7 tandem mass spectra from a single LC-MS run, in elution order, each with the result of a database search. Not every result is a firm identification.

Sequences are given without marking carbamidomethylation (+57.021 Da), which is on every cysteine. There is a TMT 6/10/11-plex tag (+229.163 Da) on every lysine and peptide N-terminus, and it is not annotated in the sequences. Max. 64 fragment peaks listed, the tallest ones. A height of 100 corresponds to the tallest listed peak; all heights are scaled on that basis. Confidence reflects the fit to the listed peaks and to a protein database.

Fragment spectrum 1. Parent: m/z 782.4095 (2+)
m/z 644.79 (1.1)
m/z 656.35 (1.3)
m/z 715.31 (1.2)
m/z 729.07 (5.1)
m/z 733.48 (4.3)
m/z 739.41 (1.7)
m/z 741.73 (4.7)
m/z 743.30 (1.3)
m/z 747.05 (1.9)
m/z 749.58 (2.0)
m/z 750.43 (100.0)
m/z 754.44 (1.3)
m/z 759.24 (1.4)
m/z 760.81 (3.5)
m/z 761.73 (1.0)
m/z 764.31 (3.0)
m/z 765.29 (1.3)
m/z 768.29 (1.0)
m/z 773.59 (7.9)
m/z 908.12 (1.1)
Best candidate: AQNISSNANM(+15.99)LR
Confidence: low, 60%
Peaks accounted for: -

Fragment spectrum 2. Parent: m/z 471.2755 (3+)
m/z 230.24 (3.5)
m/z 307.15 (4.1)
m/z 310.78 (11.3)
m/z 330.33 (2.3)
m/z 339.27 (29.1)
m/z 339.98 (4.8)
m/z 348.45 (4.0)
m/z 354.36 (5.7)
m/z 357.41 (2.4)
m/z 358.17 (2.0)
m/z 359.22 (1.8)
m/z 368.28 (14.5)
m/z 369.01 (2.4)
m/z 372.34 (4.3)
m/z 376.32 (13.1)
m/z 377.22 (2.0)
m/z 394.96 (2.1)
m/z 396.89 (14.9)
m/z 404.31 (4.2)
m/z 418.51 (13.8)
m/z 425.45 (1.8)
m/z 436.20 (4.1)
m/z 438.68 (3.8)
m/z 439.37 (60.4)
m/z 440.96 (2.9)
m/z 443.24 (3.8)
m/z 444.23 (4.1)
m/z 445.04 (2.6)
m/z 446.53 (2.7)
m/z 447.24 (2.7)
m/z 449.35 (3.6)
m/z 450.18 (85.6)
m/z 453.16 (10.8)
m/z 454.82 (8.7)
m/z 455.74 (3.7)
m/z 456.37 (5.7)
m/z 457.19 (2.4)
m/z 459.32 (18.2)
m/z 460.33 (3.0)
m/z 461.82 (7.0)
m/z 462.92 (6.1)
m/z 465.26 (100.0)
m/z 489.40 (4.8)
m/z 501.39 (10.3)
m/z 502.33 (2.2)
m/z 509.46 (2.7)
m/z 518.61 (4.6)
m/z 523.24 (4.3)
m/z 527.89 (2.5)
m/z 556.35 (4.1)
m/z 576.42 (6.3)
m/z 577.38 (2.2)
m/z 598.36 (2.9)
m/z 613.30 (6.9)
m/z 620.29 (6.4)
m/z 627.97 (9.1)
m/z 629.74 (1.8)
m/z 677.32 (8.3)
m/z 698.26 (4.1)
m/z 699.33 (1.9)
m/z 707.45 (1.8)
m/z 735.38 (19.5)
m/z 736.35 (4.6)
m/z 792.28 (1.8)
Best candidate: ASLPHGPM(+15.99)K
Confidence: very high, 99%
Modifications: oxidation on M8
Error: -0.9 ppm
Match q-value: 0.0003
Peaks accounted for:
m/z 230.24 (3.5) unknown
m/z 307.15 (4.1) unknown
m/z 310.78 (11.3) y3(2+)
m/z 330.33 (2.3) unknown
m/z 339.27 (29.1) y4(2+)
m/z 339.98 (4.8) unknown
m/z 348.45 (4.0) unknown
m/z 354.36 (5.7) unknown
m/z 357.41 (2.4) unknown
m/z 358.17 (2.0) unknown
m/z 359.22 (1.8) unknown
m/z 368.28 (14.5) b5(2+)
m/z 369.01 (2.4) unknown
m/z 372.34 (4.3) unknown
m/z 376.32 (13.1) y1
m/z 377.22 (2.0) y1 13C
m/z 394.96 (2.1) unknown
m/z 396.89 (14.9) b6(2+)
m/z 404.31 (4.2) unknown
m/z 418.51 (13.8) unknown
m/z 425.45 (1.8) unknown
m/z 436.20 (4.1) unknown
m/z 438.68 (3.8) unknown
m/z 439.37 (60.4) unknown
m/z 440.96 (2.9) unknown
m/z 443.24 (3.8) unknown
m/z 444.23 (4.1) unknown
m/z 445.04 (2.6) unknown
m/z 446.53 (2.7) unknown
m/z 447.24 (2.7) unknown
m/z 449.35 (3.6) unknown
m/z 450.18 (85.6) unknown
m/z 453.16 (10.8) unknown
m/z 454.82 (8.7) unknown
m/z 455.74 (3.7) unknown
m/z 456.37 (5.7) unknown
m/z 457.19 (2.4) unknown
m/z 459.32 (18.2) unknown
m/z 460.33 (3.0) unknown
m/z 461.82 (7.0) unknown
m/z 462.92 (6.1) unknown
m/z 465.26 (100.0) precursor-18(3+)
m/z 489.40 (4.8) unknown
m/z 501.39 (10.3) b3
m/z 502.33 (2.2) b3 13C
m/z 509.46 (2.7) unknown
m/z 518.61 (4.6) unknown
m/z 523.24 (4.3) y2
m/z 527.89 (2.5) unknown
m/z 556.35 (4.1) y8(2+)
m/z 576.42 (6.3) unknown
m/z 577.38 (2.2) unknown
m/z 598.36 (2.9) b4
m/z 613.30 (6.9) unknown
m/z 620.29 (6.4) y3
m/z 627.97 (9.1) unknown
m/z 629.74 (1.8) unknown
m/z 677.32 (8.3) y4
m/z 698.26 (4.1) unknown
m/z 699.33 (1.9) unknown
m/z 707.45 (1.8) unknown
m/z 735.38 (19.5) b5
m/z 736.35 (4.6) b5 13C
m/z 792.28 (1.8) unknown

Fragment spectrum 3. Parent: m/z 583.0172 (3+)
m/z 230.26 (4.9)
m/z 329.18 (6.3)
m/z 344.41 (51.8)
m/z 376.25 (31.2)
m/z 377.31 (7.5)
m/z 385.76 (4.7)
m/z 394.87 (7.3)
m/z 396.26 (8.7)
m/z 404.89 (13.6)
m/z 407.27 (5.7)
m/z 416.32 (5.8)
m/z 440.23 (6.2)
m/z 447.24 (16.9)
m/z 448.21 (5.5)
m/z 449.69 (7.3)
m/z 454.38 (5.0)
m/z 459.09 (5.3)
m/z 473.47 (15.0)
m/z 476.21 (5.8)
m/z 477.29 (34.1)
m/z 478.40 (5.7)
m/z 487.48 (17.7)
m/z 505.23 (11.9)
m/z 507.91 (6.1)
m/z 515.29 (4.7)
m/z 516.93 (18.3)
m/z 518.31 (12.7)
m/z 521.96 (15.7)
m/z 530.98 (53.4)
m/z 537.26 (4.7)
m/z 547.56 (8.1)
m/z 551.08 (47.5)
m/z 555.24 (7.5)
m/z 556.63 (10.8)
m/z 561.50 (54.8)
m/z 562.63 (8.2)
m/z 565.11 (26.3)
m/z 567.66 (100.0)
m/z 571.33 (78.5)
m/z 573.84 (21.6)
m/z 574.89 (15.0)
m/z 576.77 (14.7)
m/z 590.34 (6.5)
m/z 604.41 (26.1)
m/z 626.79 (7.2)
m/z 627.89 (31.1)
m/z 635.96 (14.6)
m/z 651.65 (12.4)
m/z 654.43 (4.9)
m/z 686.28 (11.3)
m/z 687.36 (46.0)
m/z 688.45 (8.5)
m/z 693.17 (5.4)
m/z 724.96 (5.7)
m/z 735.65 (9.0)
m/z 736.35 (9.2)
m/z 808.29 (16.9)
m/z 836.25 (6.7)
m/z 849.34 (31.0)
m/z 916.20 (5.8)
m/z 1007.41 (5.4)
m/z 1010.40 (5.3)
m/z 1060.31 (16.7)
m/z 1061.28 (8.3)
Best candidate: SVTLGTQGSPITK
Confidence: very high, 99%
Modifications: only the fixed ones
Error: +0.3 ppm
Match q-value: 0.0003
Peaks accounted for:
m/z 230.26 (4.9) unknown
m/z 329.18 (6.3) unknown
m/z 344.41 (51.8) y4(2+) or b5(2+)
m/z 376.25 (31.2) y1
m/z 377.31 (7.5) y1 13C
m/z 385.76 (4.7) b6-18(2+)
m/z 394.87 (7.3) b6(2+)
m/z 396.26 (8.7) unknown
m/z 404.89 (13.6) unknown
m/z 407.27 (5.7) y6-18(2+)
m/z 416.32 (5.8) unknown
m/z 440.23 (6.2) unknown
m/z 447.24 (16.9) unknown
m/z 448.21 (5.5) unknown
m/z 449.69 (7.3) b7-18(2+)
m/z 454.38 (5.0) unknown
m/z 459.09 (5.3) unknown
m/z 473.47 (15.0) unknown
m/z 476.21 (5.8) unknown
m/z 477.29 (34.1) y2
m/z 478.40 (5.7) y2 13C
m/z 487.48 (17.7) b8(2+)
m/z 505.23 (11.9) unknown
m/z 507.91 (6.1) unknown
m/z 515.29 (4.7) unknown
m/z 516.93 (18.3) unknown
m/z 518.31 (12.7) unknown
m/z 521.96 (15.7) b9-18(2+) or y8-18(2+)
m/z 530.98 (53.4) y8(2+) or b9(2+)
m/z 537.26 (4.7) unknown
m/z 547.56 (8.1) unknown
m/z 551.08 (47.5) unknown
m/z 555.24 (7.5) unknown
m/z 556.63 (10.8) unknown
m/z 561.50 (54.8) unknown
m/z 562.63 (8.2) unknown
m/z 565.11 (26.3) unknown
m/z 567.66 (100.0) unknown
m/z 571.33 (78.5) unknown
m/z 573.84 (21.6) unknown
m/z 574.89 (15.0) unknown
m/z 576.77 (14.7) unknown
m/z 590.34 (6.5) y3
m/z 604.41 (26.1) unknown
m/z 626.79 (7.2) b11-18(2+)
m/z 627.89 (31.1) unknown
m/z 635.96 (14.6) b11(2+)
m/z 651.65 (12.4) unknown
m/z 654.43 (4.9) unknown
m/z 686.28 (11.3) b12(2+)
m/z 687.36 (46.0) y4 or b5
m/z 688.45 (8.5) unknown
m/z 693.17 (5.4) unknown
m/z 724.96 (5.7) unknown
m/z 735.65 (9.0) unknown
m/z 736.35 (9.2) unknown
m/z 808.29 (16.9) unknown
m/z 836.25 (6.7) unknown
m/z 849.34 (31.0) unknown
m/z 916.20 (5.8) unknown
m/z 1007.41 (5.4) unknown
m/z 1010.40 (5.3) unknown
m/z 1060.31 (16.7) b9 or y8
m/z 1061.28 (8.3) unknown

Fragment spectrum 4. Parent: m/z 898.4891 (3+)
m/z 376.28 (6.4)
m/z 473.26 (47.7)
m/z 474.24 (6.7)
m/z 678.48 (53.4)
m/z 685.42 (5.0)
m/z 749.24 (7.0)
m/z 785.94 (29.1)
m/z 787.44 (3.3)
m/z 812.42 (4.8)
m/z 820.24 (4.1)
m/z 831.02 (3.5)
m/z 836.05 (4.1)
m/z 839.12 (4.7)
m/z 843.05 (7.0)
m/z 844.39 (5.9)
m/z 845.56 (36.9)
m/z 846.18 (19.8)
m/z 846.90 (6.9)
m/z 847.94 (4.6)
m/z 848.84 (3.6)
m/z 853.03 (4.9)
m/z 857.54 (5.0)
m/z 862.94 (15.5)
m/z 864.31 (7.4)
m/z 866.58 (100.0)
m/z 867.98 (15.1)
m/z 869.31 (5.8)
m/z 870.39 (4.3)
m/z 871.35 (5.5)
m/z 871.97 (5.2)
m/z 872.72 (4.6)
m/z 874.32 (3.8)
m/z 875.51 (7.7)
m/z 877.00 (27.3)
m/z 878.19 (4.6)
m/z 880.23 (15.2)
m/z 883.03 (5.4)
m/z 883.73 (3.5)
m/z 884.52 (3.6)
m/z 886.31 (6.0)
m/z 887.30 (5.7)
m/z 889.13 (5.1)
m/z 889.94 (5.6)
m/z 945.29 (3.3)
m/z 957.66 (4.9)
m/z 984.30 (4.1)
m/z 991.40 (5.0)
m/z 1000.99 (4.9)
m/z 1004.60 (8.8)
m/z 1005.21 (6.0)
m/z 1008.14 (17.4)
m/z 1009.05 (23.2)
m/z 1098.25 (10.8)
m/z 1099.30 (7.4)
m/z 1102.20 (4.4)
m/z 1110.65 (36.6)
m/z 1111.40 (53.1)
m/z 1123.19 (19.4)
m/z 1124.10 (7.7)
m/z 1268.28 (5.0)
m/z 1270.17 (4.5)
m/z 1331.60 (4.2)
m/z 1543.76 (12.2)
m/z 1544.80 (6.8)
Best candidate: LGYDPYANPPNYGKPDPK
Confidence: high, 90%
Modifications: only the fixed ones
Error: -0.5 ppm
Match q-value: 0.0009
Peaks accounted for:
m/z 376.28 (6.4) unknown
m/z 473.26 (47.7) y2
m/z 474.24 (6.7) y2 13C
m/z 678.48 (53.4) unknown
m/z 685.42 (5.0) unknown
m/z 749.24 (7.0) unknown
m/z 785.94 (29.1) y10(2+)
m/z 787.44 (3.3) unknown
m/z 812.42 (4.8) unknown
m/z 820.24 (4.1) unknown
m/z 831.02 (3.5) unknown
m/z 836.05 (4.1) unknown
m/z 839.12 (4.7) unknown
m/z 843.05 (7.0) unknown
m/z 844.39 (5.9) unknown
m/z 845.56 (36.9) unknown
m/z 846.18 (19.8) unknown
m/z 846.90 (6.9) unknown
m/z 847.94 (4.6) unknown
m/z 848.84 (3.6) unknown
m/z 853.03 (4.9) unknown
m/z 857.54 (5.0) unknown
m/z 862.94 (15.5) unknown
m/z 864.31 (7.4) unknown
m/z 866.58 (100.0) unknown
m/z 867.98 (15.1) unknown
m/z 869.31 (5.8) unknown
m/z 870.39 (4.3) unknown
m/z 871.35 (5.5) unknown
m/z 871.97 (5.2) unknown
m/z 872.72 (4.6) unknown
m/z 874.32 (3.8) unknown
m/z 875.51 (7.7) unknown
m/z 877.00 (27.3) unknown
m/z 878.19 (4.6) unknown
m/z 880.23 (15.2) unknown
m/z 883.03 (5.4) unknown
m/z 883.73 (3.5) unknown
m/z 884.52 (3.6) unknown
m/z 886.31 (6.0) unknown
m/z 887.30 (5.7) unknown
m/z 889.13 (5.1) unknown
m/z 889.94 (5.6) unknown
m/z 945.29 (3.3) unknown
m/z 957.66 (4.9) unknown
m/z 984.30 (4.1) unknown
m/z 991.40 (5.0) unknown
m/z 1000.99 (4.9) unknown
m/z 1004.60 (8.8) b14(2+)
m/z 1005.21 (6.0) unknown
m/z 1008.14 (17.4) y14(2+)
m/z 1009.05 (23.2) b7
m/z 1098.25 (10.8) unknown
m/z 1099.30 (7.4) unknown
m/z 1102.20 (4.4) unknown
m/z 1110.65 (36.6) unknown
m/z 1111.40 (53.1) b16(2+)
m/z 1123.19 (19.4) b8
m/z 1124.10 (7.7) b8 13C
m/z 1268.28 (5.0) unknown
m/z 1270.17 (4.5) unknown
m/z 1331.60 (4.2) unknown
m/z 1543.76 (12.2) unknown
m/z 1544.80 (6.8) unknown

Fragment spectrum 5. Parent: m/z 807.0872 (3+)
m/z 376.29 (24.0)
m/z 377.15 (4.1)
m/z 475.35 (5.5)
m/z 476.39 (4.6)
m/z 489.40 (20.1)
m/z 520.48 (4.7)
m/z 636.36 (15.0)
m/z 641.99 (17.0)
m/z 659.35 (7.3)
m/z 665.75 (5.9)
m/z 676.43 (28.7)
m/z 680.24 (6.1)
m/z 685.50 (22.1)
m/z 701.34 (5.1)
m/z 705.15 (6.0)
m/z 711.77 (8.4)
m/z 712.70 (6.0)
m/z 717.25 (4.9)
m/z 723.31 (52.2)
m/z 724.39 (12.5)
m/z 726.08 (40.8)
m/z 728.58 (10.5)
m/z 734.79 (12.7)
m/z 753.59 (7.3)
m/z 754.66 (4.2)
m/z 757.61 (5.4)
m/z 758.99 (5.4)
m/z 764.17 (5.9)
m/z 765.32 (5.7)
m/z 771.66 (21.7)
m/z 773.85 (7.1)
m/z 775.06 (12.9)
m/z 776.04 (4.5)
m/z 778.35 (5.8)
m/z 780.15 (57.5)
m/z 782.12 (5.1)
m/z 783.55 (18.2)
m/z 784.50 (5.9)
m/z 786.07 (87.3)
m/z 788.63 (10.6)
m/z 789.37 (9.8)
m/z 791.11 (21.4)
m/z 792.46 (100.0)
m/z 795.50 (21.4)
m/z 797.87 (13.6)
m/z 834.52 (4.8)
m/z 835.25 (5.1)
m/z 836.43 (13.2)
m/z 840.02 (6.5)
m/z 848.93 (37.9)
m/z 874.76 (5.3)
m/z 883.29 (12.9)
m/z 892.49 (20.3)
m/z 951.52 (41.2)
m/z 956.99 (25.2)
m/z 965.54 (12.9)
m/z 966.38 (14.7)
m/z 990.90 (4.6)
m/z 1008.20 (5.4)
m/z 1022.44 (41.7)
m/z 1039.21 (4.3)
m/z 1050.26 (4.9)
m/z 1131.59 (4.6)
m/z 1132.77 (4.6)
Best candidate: SHILEDDENSVDISM(+15.99)LK
Confidence: very high, 99%
Modifications: oxidation on M15
Error: +1.8 ppm
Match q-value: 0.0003
Peaks accounted for:
m/z 376.29 (24.0) y1
m/z 377.15 (4.1) y1 13C
m/z 475.35 (5.5) unknown
m/z 476.39 (4.6) unknown
m/z 489.40 (20.1) y2
m/z 520.48 (4.7) unknown
m/z 636.36 (15.0) y3
m/z 641.99 (17.0) b9(2+)
m/z 659.35 (7.3) unknown
m/z 665.75 (5.9) unknown
m/z 676.43 (28.7) b10-18(2+)
m/z 680.24 (6.1) unknown
m/z 685.50 (22.1) b10(2+)
m/z 701.34 (5.1) unknown
m/z 705.15 (6.0) unknown
m/z 711.77 (8.4) unknown
m/z 712.70 (6.0) unknown
m/z 717.25 (4.9) unknown
m/z 723.31 (52.2) y4
m/z 724.39 (12.5) y4 13C
m/z 726.08 (40.8) b11-18(2+)
m/z 728.58 (10.5) unknown
m/z 734.79 (12.7) b11(2+)
m/z 753.59 (7.3) unknown
m/z 754.66 (4.2) unknown
m/z 757.61 (5.4) unknown
m/z 758.99 (5.4) unknown
m/z 764.17 (5.9) unknown
m/z 765.32 (5.7) unknown
m/z 771.66 (21.7) unknown
m/z 773.85 (7.1) unknown
m/z 775.06 (12.9) unknown
m/z 776.04 (4.5) unknown
m/z 778.35 (5.8) unknown
m/z 780.15 (57.5) unknown
m/z 782.12 (5.1) unknown
m/z 783.55 (18.2) b12-18(2+)
m/z 784.50 (5.9) unknown
m/z 786.07 (87.3) unknown
m/z 788.63 (10.6) unknown
m/z 789.37 (9.8) unknown
m/z 791.11 (21.4) unknown
m/z 792.46 (100.0) b12(2+)
m/z 795.50 (21.4) unknown
m/z 797.87 (13.6) unknown
m/z 834.52 (4.8) unknown
m/z 835.25 (5.1) unknown
m/z 836.43 (13.2) y5
m/z 840.02 (6.5) unknown
m/z 848.93 (37.9) b13(2+)
m/z 874.76 (5.3) unknown
m/z 883.29 (12.9) unknown
m/z 892.49 (20.3) b14(2+)
m/z 951.52 (41.2) y6
m/z 956.99 (25.2) b15-18(2+)
m/z 965.54 (12.9) unknown
m/z 966.38 (14.7) b15(2+)
m/z 990.90 (4.6) unknown
m/z 1008.20 (5.4) unknown
m/z 1022.44 (41.7) b16(2+)
m/z 1039.21 (4.3) unknown
m/z 1050.26 (4.9) unknown
m/z 1131.59 (4.6) unknown
m/z 1132.77 (4.6) unknown

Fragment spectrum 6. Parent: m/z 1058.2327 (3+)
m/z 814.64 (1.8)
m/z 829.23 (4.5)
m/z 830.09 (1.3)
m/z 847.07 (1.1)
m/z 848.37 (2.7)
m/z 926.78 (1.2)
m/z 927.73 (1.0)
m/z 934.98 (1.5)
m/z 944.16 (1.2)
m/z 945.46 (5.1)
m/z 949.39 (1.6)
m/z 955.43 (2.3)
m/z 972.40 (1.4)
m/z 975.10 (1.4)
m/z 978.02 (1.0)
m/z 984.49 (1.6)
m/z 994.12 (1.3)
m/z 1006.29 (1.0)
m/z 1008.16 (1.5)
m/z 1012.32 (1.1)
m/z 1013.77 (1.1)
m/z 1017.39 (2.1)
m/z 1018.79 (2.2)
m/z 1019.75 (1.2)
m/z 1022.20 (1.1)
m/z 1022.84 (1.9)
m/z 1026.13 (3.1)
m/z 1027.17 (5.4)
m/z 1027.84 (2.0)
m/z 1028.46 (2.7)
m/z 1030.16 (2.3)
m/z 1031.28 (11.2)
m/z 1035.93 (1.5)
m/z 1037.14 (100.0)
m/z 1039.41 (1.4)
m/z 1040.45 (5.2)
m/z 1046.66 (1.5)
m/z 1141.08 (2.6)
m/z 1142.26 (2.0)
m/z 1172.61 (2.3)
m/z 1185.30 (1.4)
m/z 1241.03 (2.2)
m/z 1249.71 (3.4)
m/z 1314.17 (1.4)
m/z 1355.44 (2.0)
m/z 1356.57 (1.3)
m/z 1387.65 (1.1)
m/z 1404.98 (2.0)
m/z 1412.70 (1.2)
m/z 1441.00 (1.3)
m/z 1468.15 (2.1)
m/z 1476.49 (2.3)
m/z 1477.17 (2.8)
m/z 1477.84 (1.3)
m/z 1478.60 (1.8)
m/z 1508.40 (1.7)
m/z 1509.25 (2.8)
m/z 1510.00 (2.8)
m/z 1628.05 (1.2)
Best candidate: AVM(+15.99)EQSGAWVQLSQKPEGINLQER
Confidence: high, 90%
Modifications: oxidation on M3
Error: +0.3 ppm
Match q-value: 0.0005
Peaks accounted for:
m/z 814.64 (1.8) unknown
m/z 829.23 (4.5) unknown
m/z 830.09 (1.3) unknown
m/z 847.07 (1.1) unknown
m/z 848.37 (2.7) unknown
m/z 926.78 (1.2) unknown
m/z 927.73 (1.0) unknown
m/z 934.98 (1.5) unknown
m/z 944.16 (1.2) unknown
m/z 945.46 (5.1) unknown
m/z 949.39 (1.6) unknown
m/z 955.43 (2.3) unknown
m/z 972.40 (1.4) unknown
m/z 975.10 (1.4) unknown
m/z 978.02 (1.0) unknown
m/z 984.49 (1.6) unknown
m/z 994.12 (1.3) unknown
m/z 1006.29 (1.0) unknown
m/z 1008.16 (1.5) unknown
m/z 1012.32 (1.1) unknown
m/z 1013.77 (1.1) unknown
m/z 1017.39 (2.1) unknown
m/z 1018.79 (2.2) unknown
m/z 1019.75 (1.2) unknown
m/z 1022.20 (1.1) unknown
m/z 1022.84 (1.9) unknown
m/z 1026.13 (3.1) unknown
m/z 1027.17 (5.4) unknown
m/z 1027.84 (2.0) unknown
m/z 1028.46 (2.7) unknown
m/z 1030.16 (2.3) unknown
m/z 1031.28 (11.2) unknown
m/z 1035.93 (1.5) unknown
m/z 1037.14 (100.0) unknown
m/z 1039.41 (1.4) unknown
m/z 1040.45 (5.2) unknown
m/z 1046.66 (1.5) unknown
m/z 1141.08 (2.6) unknown
m/z 1142.26 (2.0) unknown
m/z 1172.61 (2.3) b17(2+)
m/z 1185.30 (1.4) unknown
m/z 1241.03 (2.2) unknown
m/z 1249.71 (3.4) unknown
m/z 1314.17 (1.4) unknown
m/z 1355.44 (2.0) unknown
m/z 1356.57 (1.3) unknown
m/z 1387.65 (1.1) unknown
m/z 1404.98 (2.0) unknown
m/z 1412.70 (1.2) unknown
m/z 1441.00 (1.3) unknown
m/z 1468.15 (2.1) unknown
m/z 1476.49 (2.3) unknown
m/z 1477.17 (2.8) unknown
m/z 1477.84 (1.3) unknown
m/z 1478.60 (1.8) unknown
m/z 1508.40 (1.7) unknown
m/z 1509.25 (2.8) unknown
m/z 1510.00 (2.8) unknown
m/z 1628.05 (1.2) unknown

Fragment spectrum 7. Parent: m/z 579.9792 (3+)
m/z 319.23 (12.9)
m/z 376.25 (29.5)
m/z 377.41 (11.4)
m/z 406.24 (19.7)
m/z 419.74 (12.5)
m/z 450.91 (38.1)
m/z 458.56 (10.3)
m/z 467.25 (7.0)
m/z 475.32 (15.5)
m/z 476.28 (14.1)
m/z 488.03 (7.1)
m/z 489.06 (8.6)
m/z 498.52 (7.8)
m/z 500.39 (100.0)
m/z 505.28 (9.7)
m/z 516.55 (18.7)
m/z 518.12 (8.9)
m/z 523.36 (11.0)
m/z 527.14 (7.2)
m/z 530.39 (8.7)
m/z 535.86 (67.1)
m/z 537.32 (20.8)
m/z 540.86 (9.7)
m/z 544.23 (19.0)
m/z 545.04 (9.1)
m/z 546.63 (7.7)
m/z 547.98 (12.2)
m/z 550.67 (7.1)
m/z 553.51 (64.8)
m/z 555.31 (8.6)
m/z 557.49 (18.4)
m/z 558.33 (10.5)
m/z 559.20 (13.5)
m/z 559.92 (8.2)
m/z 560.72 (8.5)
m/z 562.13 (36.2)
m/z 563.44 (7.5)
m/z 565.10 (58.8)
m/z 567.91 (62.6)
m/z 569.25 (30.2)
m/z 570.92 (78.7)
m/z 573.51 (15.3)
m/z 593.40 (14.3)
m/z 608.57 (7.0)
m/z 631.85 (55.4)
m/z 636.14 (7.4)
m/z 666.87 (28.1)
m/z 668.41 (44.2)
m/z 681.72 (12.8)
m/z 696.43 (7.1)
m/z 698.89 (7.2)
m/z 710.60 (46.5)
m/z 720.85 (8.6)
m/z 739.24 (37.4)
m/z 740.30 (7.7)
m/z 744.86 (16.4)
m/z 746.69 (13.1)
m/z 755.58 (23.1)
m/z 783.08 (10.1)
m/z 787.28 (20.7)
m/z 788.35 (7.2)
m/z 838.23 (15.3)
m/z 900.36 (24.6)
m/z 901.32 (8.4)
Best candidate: VETDIIVADFSSGR
Confidence: very high, 99%
Modifications: only the fixed ones
Error: +0.6 ppm
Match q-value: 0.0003
Peaks accounted for:
m/z 319.23 (12.9) y3
m/z 376.25 (29.5) unknown
m/z 377.41 (11.4) unknown
m/z 406.24 (19.7) y4
m/z 419.74 (12.5) y8(2+)
m/z 450.91 (38.1) unknown
m/z 458.56 (10.3) unknown
m/z 467.25 (7.0) y9-18(2+)
m/z 475.32 (15.5) unknown
m/z 476.28 (14.1) unknown
m/z 488.03 (7.1) unknown
m/z 489.06 (8.6) unknown
m/z 498.52 (7.8) unknown
m/z 500.39 (100.0) b7(2+)
m/z 505.28 (9.7) unknown
m/z 516.55 (18.7) unknown
m/z 518.12 (8.9) unknown
m/z 523.36 (11.0) unknown
m/z 527.14 (7.2) unknown
m/z 530.39 (8.7) unknown
m/z 535.86 (67.1) b8(2+)
m/z 537.32 (20.8) unknown
m/z 540.86 (9.7) unknown
m/z 544.23 (19.0) unknown
m/z 545.04 (9.1) unknown
m/z 546.63 (7.7) unknown
m/z 547.98 (12.2) unknown
m/z 550.67 (7.1) unknown
m/z 553.51 (64.8) y5
m/z 555.31 (8.6) unknown
m/z 557.49 (18.4) unknown
m/z 558.33 (10.5) unknown
m/z 559.20 (13.5) b3
m/z 559.92 (8.2) unknown
m/z 560.72 (8.5) unknown
m/z 562.13 (36.2) unknown
m/z 563.44 (7.5) unknown
m/z 565.10 (58.8) unknown
m/z 567.91 (62.6) unknown
m/z 569.25 (30.2) unknown
m/z 570.92 (78.7) unknown
m/z 573.51 (15.3) unknown
m/z 593.40 (14.3) b9(2+)
m/z 608.57 (7.0) unknown
m/z 631.85 (55.4) unknown
m/z 636.14 (7.4) unknown
m/z 666.87 (28.1) b10(2+)
m/z 668.41 (44.2) y6
m/z 681.72 (12.8) unknown
m/z 696.43 (7.1) y13-18(2+)
m/z 698.89 (7.2) unknown
m/z 710.60 (46.5) b11(2+)
m/z 720.85 (8.6) unknown
m/z 739.24 (37.4) y7
m/z 740.30 (7.7) y7 13C
m/z 744.86 (16.4) unknown
m/z 746.69 (13.1) unknown
m/z 755.58 (23.1) unknown
m/z 783.08 (10.1) unknown
m/z 787.28 (20.7) b5
m/z 788.35 (7.2) b5 13C
m/z 838.23 (15.3) y8
m/z 900.36 (24.6) b6
m/z 901.32 (8.4) b6 13C

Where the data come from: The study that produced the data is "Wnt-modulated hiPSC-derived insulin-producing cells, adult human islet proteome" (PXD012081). Sample from Homo sapiens. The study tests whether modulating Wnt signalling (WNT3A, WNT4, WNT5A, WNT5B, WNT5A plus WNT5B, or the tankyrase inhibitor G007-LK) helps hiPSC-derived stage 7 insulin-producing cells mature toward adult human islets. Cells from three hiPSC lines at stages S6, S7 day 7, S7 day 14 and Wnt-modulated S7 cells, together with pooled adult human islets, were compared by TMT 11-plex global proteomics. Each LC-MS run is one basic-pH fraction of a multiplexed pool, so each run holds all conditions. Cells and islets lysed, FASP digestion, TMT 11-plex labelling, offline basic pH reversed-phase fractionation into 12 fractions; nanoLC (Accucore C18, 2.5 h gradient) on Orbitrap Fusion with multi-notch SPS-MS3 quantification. Conditions of this sample: run type: fraction series; material: hiPSC-derived pancreatic endocrine cells and adult pancreatic islets (mixed in TMT pool); extract: basic pH reversed-phase peptide fraction. Digestion was done with trypsin. Note that the data were acquired on Orbitrap Fusion with CID fragmentation. Fragment masses are of low resolution, good to about 0.5 m/z.